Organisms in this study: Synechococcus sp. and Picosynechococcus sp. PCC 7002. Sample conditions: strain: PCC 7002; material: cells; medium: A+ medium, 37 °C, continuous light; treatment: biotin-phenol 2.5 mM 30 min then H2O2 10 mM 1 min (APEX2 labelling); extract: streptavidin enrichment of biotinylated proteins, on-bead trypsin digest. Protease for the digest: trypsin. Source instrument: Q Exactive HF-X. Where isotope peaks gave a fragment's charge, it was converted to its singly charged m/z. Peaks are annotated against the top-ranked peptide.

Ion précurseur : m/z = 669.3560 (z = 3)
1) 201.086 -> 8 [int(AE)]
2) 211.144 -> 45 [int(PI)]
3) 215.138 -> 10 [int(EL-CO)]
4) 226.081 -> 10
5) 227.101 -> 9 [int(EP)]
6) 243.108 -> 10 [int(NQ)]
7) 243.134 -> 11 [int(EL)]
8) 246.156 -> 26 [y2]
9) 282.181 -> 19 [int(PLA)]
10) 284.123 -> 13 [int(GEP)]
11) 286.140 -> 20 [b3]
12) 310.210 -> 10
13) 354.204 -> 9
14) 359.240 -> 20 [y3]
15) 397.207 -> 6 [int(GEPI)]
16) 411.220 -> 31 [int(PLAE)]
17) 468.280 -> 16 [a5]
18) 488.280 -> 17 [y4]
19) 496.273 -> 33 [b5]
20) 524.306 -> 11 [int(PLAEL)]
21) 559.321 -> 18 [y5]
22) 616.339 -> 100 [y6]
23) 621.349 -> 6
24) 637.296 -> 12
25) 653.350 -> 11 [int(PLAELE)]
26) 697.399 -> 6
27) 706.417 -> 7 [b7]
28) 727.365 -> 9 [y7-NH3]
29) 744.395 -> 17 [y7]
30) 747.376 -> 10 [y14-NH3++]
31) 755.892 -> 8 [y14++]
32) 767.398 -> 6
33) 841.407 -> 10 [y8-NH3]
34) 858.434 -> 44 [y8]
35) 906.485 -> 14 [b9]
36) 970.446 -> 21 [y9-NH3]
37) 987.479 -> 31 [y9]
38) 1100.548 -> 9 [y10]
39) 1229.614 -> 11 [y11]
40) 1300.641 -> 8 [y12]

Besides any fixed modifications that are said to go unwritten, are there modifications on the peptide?
None.

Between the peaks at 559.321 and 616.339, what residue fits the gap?
Gap 57.018: glycine (G), residue mass 57.021.

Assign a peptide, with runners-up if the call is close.
VGEPIPLAELENQGAELAR
Certainty: 0.99

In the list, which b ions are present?
b3, b5, b7 and b9.

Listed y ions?
y2, y3, y4, y5, y6, y7, y8, y9, y10, y11, y12 and y14.

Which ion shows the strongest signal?
The peak at m/z 616.339 is assigned to y6, which represents the last 6 residues (GAELAR), charge 1+.